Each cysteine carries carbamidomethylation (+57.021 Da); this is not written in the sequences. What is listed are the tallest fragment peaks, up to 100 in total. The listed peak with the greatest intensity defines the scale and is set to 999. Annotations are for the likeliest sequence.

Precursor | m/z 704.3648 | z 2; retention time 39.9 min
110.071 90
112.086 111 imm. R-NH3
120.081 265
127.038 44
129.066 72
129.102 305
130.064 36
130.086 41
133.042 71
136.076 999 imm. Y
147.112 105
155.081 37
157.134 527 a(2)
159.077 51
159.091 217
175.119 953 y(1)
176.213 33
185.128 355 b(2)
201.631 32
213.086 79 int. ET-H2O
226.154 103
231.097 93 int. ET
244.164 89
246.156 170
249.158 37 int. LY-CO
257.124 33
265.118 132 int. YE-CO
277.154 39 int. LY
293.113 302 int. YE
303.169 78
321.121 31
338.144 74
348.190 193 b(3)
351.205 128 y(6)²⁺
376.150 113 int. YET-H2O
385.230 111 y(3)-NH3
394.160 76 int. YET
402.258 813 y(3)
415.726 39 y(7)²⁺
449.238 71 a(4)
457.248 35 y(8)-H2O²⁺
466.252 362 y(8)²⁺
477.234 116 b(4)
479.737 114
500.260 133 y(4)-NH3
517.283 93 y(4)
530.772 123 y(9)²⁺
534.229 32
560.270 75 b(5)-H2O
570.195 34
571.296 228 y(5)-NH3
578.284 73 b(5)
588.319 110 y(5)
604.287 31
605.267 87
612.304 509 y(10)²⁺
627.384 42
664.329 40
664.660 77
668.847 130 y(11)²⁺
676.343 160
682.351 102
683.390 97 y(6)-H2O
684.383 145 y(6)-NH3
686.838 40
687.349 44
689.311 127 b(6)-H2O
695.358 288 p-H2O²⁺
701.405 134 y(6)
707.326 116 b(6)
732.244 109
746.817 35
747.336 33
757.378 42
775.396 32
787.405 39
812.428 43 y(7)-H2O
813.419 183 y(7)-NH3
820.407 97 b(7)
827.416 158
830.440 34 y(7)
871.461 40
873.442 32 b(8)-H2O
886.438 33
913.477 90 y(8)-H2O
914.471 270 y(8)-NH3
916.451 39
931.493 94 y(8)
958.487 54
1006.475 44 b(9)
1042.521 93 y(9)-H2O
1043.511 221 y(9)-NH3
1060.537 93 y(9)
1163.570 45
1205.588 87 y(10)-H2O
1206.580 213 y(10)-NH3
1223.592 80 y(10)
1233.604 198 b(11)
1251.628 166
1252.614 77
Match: ALYETELADARR
Est. probability: 0.99
PTMs: none
Formula: C60H98N18O21
Precursor mass error: -0.2 ppm
Bonds covered: 10 of 11
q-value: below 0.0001
Observed mass: 1406.715 Da
Order not fixed by the main ion series: A10-R11

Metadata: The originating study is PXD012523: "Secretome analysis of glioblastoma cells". Species sampled: Homo sapiens. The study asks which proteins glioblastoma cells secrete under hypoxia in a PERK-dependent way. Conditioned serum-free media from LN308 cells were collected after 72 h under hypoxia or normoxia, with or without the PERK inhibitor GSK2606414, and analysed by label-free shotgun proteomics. Sample details: strain: LN308 glioblastoma cell line; material: conditioned medium (secretome); medium: serum-free DMEM; extract: ethanol-precipitated proteins, tryptic digest. enzyme=trypsin. Instrument: Q Exactive (fragmentation by HCD).